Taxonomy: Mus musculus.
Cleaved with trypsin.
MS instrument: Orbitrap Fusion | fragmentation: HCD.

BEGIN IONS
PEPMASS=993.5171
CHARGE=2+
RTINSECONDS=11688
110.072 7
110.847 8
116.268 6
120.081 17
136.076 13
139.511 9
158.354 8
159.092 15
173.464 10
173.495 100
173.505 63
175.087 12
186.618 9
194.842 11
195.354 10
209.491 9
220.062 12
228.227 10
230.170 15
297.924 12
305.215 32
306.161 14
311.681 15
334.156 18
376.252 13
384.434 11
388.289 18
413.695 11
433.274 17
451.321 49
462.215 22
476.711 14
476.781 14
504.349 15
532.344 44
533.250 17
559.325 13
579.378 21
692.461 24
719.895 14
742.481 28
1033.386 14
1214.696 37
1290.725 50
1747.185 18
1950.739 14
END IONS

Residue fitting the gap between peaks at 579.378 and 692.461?
The gap equals 113.083 and corresponds to leucine or isoleucine (L/I), which has a residue mass of 113.084.

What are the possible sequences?
FWQAYPSAEDVLQK(tmtpro)
Certainty: 0.99
Competing matches: none in contention

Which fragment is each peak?
120.081 is F immonium | 136.076 is Y immonium | 159.092 is W immonium | 305.215 is tag ion | 306.161 is a2 | 334.156 is b2 | 451.321 is y1 | 462.215 is b3 | 533.250 is b4 | 579.378 is y2 | 692.461 is y3 | 1290.725 is y9

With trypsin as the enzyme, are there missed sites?
No.